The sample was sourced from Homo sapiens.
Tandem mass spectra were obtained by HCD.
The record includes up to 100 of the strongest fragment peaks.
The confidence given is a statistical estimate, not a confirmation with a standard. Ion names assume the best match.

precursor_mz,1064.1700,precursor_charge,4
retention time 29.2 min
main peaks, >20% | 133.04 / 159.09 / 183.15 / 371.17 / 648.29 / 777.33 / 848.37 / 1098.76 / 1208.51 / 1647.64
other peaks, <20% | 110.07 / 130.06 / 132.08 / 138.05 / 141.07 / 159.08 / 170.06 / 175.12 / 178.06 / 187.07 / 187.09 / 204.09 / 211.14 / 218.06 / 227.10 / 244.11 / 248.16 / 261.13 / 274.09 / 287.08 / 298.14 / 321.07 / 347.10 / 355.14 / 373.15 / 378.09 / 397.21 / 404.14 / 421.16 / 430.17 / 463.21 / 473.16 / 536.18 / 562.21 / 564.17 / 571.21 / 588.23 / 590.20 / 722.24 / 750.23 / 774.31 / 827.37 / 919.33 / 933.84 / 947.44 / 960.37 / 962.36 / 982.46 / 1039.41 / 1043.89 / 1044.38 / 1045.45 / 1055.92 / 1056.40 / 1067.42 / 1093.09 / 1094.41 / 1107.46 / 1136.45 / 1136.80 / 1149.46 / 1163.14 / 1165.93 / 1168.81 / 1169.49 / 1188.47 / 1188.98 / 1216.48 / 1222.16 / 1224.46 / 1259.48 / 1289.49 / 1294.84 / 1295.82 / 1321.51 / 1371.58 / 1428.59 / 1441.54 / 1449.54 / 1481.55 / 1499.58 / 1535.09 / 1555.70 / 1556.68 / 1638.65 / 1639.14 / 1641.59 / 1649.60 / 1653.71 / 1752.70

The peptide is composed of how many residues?
Its length is 35 residues.

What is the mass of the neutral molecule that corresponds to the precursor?
The neutral mass is 4252.651 Da, from (m/z − 1.00728) × 4.

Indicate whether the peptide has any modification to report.
Affirmative: carbamidomethylation on C5, carbamidomethylation on C6, carbamidomethylation on C13, carbamidomethylation on C14, carbamidomethylation on C20, carbamidomethylation on C21, carbamidomethylation on C27 and carbamidomethylation on C33.

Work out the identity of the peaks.
175.12,y1+
463.21,y3+
648.29,y5+
777.33,y6+
848.37,y7+
947.44,y8+
1107.46,y9+
1208.51,y10+
1371.58,y11+
1428.59,y12+
1653.71,y14+
827.37,y14++
1055.92,y17++
1188.47,y19++
1289.49,y21++
1449.54,y23++
1647.64,y27++
1098.76,y27+++
1136.45,y28+++
1752.70,y29++
1168.81,y29+++
1222.16,y30+++
187.07,b2+
373.15,b3+
430.17,b4+
590.20,b5+
750.23,b6+
960.37,b8+
1638.65,y27-H2O++
1639.14,y27-NH3++
355.14,b3-H2O+
1039.41,b9-H2O+
159.08,a2+
562.21,a5+
722.24,a6+
183.15,PI-CO internal
211.14,PI internal
218.06,GC(+57.02) internal
227.10,PE internal
244.11,WG internal
298.14,PEA internal
321.07,C(+57.02)C(+57.02) internal
371.17,C(+57.02)PI internal
378.09,GC(+57.02)C(+57.02) internal
397.21,PEAV internal
404.14,WGC(+57.02) internal
564.17,WGC(+57.02)C(+57.02) internal
110.07,immonium H
133.04,immonium C(cam)
159.09,immonium W
1188.98,y19++ isotope

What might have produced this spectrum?
  GEWGC(+57.02)C(+57.02)PIPEAVC(+57.02)C(+57.02)SDHQHC(+57.02)C(+57.02)PQGYTC(+57.02)VAEGQC(+57.02)QR (prob. 0.90)

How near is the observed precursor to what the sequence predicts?
The calculated m/z is 1064.1636, so the error is +6.0 ppm.